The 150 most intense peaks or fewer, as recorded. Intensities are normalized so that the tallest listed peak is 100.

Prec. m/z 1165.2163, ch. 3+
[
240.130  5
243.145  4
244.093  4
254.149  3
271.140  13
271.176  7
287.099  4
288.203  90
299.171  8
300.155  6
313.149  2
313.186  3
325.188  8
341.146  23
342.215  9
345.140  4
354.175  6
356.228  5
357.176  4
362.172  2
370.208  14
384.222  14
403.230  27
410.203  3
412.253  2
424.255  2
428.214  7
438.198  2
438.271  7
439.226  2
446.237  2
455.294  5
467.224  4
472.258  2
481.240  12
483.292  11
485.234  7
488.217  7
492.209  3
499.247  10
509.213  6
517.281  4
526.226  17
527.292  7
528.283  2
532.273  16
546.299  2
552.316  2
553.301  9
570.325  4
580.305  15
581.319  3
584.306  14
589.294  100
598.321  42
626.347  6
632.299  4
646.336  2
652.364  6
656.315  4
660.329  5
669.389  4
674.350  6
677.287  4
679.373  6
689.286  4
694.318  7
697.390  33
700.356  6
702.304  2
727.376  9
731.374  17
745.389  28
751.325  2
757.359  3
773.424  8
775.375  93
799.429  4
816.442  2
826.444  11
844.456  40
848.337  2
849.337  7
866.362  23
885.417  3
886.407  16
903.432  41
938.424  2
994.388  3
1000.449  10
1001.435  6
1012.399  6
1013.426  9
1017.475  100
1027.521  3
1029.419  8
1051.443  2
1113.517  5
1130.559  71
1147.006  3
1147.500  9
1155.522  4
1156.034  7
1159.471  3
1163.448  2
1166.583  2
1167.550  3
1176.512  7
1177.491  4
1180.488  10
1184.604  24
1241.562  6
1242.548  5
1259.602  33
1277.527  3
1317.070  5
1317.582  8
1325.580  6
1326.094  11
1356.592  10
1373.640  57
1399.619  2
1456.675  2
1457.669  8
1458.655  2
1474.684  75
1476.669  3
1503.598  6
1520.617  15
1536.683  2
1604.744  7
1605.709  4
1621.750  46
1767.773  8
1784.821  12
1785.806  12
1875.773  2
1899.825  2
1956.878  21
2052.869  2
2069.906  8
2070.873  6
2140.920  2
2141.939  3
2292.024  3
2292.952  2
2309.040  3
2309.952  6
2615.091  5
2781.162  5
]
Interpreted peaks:
y2	288.203
y3	403.230
y4	532.273
y5	589.294
y6	775.375
y7	903.432
y8	1017.475
y9	1130.559
y10	1259.602
y11	1373.640
y12	1474.684
y13	1621.750
y14	1784.821
y16	1956.878
y20^2	1155.522
y23^2	1325.580
b4	299.171
b5	370.208
b6	483.292
b7	598.321
b8	697.390
b9	844.456
b12	1184.604
y2-17	271.176
y6-18	757.359
y7-18	885.417
y7-17	886.407
y8-17	1000.449
y12-18	1456.675
y12-17	1457.669
y13-17	1604.744
y20-18	2292.024
y20-17^2	1147.006
y23-17^2	1317.070
b7-18	580.305
b8-18	679.373
b9-18	826.444
a5	342.215
a6	455.294
a7	570.325
a8	669.389
NE internal	244.093
AGAA internal	271.140
NGD internal	287.099
ALD internal	300.155
GAAL internal	313.186
PNE internal	341.146
TNE internal	345.140
PAAN internal	354.175
NEL internal	357.176
DVF internal	362.172
PNEP internal	438.198
ELNQ internal	485.234
FPNE internal	488.217
FTNE internal	492.209
YFTN internal	526.226
y23-17^2 13C	1317.582
Rank 1: VAGAALDVFPNEPAANGDYFTNELNQWGEDLR [almost certain, 99%]
Elemental formula: C155H225N41O52
Precursor mass error: +1.4 ppm
Share of listed intensity explained: 69%
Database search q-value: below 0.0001
Measured neutral mass: 3492.627 Da

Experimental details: The sample originates from Sordaria macrospora. Experimental condition: strain: R19027 (wild type); genotype: wild type; genome: PRJNA391581; material: mycelium; time: 7 days; medium: BMM liquid medium; method: trypsin digestion, pH 8. Digestion was done with trypsin.